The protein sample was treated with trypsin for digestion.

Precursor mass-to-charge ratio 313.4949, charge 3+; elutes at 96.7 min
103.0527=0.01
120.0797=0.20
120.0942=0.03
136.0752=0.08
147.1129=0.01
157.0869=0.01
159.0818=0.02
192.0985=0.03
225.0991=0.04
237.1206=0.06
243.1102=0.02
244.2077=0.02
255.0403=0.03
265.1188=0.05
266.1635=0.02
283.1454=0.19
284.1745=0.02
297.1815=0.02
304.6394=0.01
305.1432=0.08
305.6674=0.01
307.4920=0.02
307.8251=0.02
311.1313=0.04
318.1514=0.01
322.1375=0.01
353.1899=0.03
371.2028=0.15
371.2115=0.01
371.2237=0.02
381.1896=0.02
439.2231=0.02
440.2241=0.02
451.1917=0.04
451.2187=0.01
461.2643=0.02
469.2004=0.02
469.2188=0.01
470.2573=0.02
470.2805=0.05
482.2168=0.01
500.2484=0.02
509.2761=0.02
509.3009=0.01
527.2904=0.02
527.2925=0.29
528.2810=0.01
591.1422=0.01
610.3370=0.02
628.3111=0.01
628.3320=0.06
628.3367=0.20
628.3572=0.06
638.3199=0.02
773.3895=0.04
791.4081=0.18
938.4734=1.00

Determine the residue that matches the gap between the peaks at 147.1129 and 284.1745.
The gap is 137.0616, which matches histidine (H), residue mass 137.0589.

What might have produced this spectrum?
1. FYTGVSHK (99%)

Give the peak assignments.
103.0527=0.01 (?)
120.0797=0.20 (imm F)
120.0942=0.03 (?)
136.0752=0.08 (imm Y)
147.1129=0.01 (y1)
157.0869=0.01 (?)
159.0818=0.02 (?)
192.0985=0.03 (?)
225.0991=0.04 (int SH)
237.1206=0.06 (?)
243.1102=0.02 (?)
244.2077=0.02 (?)
255.0403=0.03 (?)
265.1188=0.05 (int YT)
266.1635=0.02 (y2-H2O)
283.1454=0.19 (a2)
284.1745=0.02 (y2)
297.1815=0.02 (?)
304.6394=0.01 (?)
305.1432=0.08 (?)
305.6674=0.01 (y6-H2O 2+)
307.4920=0.02 (prec-H2O 3+)
307.8251=0.02 (prec-NH3 3+)
311.1313=0.04 (?)
318.1514=0.01 (?)
322.1375=0.01 (int YTG)
353.1899=0.03 (y3-H2O)
371.2028=0.15 (y3)
371.2115=0.01 (?)
371.2237=0.02 (?)
381.1896=0.02 (int GVSH)
439.2231=0.02 (?)
440.2241=0.02 (?)
451.1917=0.04 (b4-H2O)
451.2187=0.01 (?)
461.2643=0.02 (?)
469.2004=0.02 (b4)
469.2188=0.01 (?)
470.2573=0.02 (?)
470.2805=0.05 (y4)
482.2168=0.01 (?)
500.2484=0.02 (?)
509.2761=0.02 (y5-H2O)
509.3009=0.01 (?)
527.2904=0.02 (?)
527.2925=0.29 (y5)
528.2810=0.01 (?)
591.1422=0.01 (?)
610.3370=0.02 (y6-H2O)
628.3111=0.01 (?)
628.3320=0.06 (?)
628.3367=0.20 (y6)
628.3572=0.06 (?)
638.3199=0.02 (?)
773.3895=0.04 (y7-H2O)
791.4081=0.18 (y7)
938.4734=1.00 (prec)